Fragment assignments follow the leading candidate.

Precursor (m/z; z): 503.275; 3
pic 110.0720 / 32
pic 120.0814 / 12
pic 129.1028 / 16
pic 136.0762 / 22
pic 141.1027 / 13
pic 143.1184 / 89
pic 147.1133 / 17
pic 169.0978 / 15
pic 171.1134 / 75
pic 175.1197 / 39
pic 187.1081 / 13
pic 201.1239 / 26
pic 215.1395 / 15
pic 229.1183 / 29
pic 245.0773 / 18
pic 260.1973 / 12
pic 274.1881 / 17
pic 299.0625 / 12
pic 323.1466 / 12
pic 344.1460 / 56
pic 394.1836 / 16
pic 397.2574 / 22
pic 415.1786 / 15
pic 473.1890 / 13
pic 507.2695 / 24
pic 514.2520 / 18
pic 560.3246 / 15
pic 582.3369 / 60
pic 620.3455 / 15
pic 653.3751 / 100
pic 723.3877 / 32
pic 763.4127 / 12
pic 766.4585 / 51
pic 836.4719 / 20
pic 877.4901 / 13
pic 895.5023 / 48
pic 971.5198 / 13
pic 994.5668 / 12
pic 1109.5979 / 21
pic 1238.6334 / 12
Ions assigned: 110.0720 immonium H | 129.1028 y1-H2O | 143.1184 a2 | 147.1133 y1 | 171.1134 b2 | 201.1239 int(VE-CO) | 229.1183 int(VE) | 245.0773 int(ED) | 260.1973 y2 | 323.1466 int(GQH) | 344.1460 int(VED) | 394.1836 int(AGQH) | 397.2574 y3 | 473.1890 int(EDVE) | 514.2520 b5 | 582.3369 y5 | 653.3751 y6 | 766.4585 y7 | 877.4901 y8-H2O | 895.5023 y8 | 994.5668 y9 | 1109.5979 y10 | 1238.6334 y11
Best match: VAVEDVEIAGQHIK
Confidence: 99%
Next best: -
PTMs: none | Chemical formula: C66H110N18O22 | Monoisotopic mass: 1506.8042 Da | Protein: Pentalenic acid synthase (SRIMR7_01710, A0ABY3YSC3) | Organism: Streptomyces rimosus | Measured neutral mass: 1506.803 Da | Order taken from the database: V1-A2, G10-Q11

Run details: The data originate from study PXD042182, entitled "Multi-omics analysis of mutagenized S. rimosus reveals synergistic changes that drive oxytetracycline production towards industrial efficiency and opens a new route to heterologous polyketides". Organism of origin: Streptomyces rimosus subsp. rimosus. Recorded for this sample: material: cells. Peptides were produced with trypsin as the protease. Data acquired on Q Exactive HF. The peak lists were processed by MaxQuant, which moves fragments of known charge to their 1+ m/z.